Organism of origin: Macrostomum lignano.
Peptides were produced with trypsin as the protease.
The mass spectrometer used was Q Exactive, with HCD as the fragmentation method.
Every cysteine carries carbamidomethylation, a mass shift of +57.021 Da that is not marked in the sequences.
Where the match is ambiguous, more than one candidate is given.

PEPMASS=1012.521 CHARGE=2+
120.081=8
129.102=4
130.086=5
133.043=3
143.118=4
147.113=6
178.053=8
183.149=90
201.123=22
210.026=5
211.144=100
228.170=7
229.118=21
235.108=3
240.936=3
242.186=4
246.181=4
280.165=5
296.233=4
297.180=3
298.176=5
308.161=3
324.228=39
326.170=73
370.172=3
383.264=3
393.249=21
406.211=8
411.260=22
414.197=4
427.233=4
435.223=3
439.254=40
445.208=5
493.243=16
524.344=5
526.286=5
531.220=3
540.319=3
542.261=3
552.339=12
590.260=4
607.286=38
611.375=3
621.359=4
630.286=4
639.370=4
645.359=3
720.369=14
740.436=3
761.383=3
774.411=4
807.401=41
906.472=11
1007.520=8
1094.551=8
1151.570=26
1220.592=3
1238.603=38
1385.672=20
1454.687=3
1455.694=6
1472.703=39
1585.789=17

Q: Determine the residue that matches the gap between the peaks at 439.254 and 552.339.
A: For a gap of 113.085, the match is leucine or isoleucine (L/I), with residue mass 113.084.

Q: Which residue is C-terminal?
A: K = lysine.

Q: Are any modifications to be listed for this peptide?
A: No.

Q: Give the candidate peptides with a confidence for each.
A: DLPILSFSGSTVSINSCVK (99%)

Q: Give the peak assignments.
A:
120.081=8 F immonium
129.102=4 y(1)-18
130.086=5 y(1)-17
133.043=3 C(cam) immonium
143.118=4 ?
147.113=6 y(1)
178.053=8 ?
183.149=90 LP-28 internal
201.123=22 a(2)
210.026=5 ?
211.144=100 LP internal
228.170=7 y(2)-18
229.118=21 b(2)
235.108=3 SF internal
240.936=3 ?
242.186=4 ?
246.181=4 y(2)
280.165=5 ?
296.233=4 ?
297.180=3 ?
298.176=5 a(3)
308.161=3 b(3)-18
324.228=39 LPI internal
326.170=73 b(3)
370.172=3 ?
383.264=3 ?
393.249=21 ?
406.211=8 y(3)
411.260=22 a(4)
414.197=4 ?
427.233=4 ?
435.223=3 LSFS internal
439.254=40 b(4)
445.208=5 ?
493.243=16 y(4)
524.344=5 a(5)
526.286=5 ?
531.220=3 ?
540.319=3 ?
542.261=3 ?
552.339=12 b(5)
590.260=4 y(5)-17
607.286=38 y(5)
611.375=3 a(6)
621.359=4 b(6)-18
630.286=4 ?
639.370=4 b(6)
645.359=3 PILSFS internal
720.369=14 y(6)
740.436=3 ?
761.383=3 ?
774.411=4 ?
807.401=41 y(7)
906.472=11 y(8)
1007.520=8 y(9)
1094.551=8 y(10)
1151.570=26 y(11)
1220.592=3 y(12)-18
1238.603=38 y(12)
1385.672=20 y(13)
1454.687=3 y(14)-18
1455.694=6 ?
1472.703=39 y(14)
1585.789=17 y(15)

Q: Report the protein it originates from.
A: WSC domain-containing protein (BOX15_Mlig032065g1, A0A267G580), residues 556 to 574; the same sequence is also encoded elsewhere (other genes: 4).